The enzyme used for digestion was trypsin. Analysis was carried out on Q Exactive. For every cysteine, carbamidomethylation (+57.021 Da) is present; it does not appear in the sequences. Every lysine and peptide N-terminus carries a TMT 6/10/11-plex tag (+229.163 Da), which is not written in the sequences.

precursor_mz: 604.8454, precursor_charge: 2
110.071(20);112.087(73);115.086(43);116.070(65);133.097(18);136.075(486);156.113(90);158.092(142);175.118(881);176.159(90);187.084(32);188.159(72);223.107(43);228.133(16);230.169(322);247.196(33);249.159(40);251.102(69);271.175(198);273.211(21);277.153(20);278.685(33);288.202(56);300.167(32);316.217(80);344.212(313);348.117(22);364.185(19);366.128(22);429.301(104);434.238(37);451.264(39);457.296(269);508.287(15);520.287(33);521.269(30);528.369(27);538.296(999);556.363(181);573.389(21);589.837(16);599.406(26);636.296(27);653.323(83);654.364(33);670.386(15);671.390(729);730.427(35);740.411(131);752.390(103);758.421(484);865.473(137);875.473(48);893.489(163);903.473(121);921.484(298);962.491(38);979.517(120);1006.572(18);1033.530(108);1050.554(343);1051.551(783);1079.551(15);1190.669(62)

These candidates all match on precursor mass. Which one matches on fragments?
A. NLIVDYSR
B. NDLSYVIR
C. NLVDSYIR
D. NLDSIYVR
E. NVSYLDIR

Selected: C, NLVDSYIR. Matched b and y fragment ions: 5 for A, 5 for B, 13 for C, 5 for D and 5 for E.

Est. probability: 99%
Peak labels: 112.09 [imm. R-NH3]; 136.08 [imm. Y]; 158.09 [y(1)-NH3+]; 175.12 [y(1)+]; 223.11 [int SY-CO]; 230.17 [whole tag]; 249.16 [int YI-CO]; 251.10 [int SY]; 271.18 [y(2)-NH3+]; 277.15 [int YI]; 288.20 [y(2)+]; 316.22 [a(1)+]; 344.21 [b(1)+]; 348.12 [int DSY-H2O]; 364.19 [int SYI]; 366.13 [int DSY]; 429.30 [a(2)+]; 434.24 [y(3)-NH3+]; 451.26 [y(3)+]; 457.30 [b(2)+]; 520.29 [y(4)-H2O+]; 521.27 [y(4)-NH3+]; 528.37 [a(3)+]; 538.30 [y(4)+]; 556.36 [b(3)+]; 636.30 [y(5)-NH3+]; 653.32 [y(5)+]; 654.36 [b(4)-NH3+]; 671.39 [b(4)+]; 730.43 [a(5)+]; 740.41 [b(5)-H2O+]; 752.39 [y(6)+]; 758.42 [b(5)+]; 865.47 [y(7)+]; 893.49 [a(6)+]; 903.47 [b(6)-H2O+]; 921.48 [b(6)+]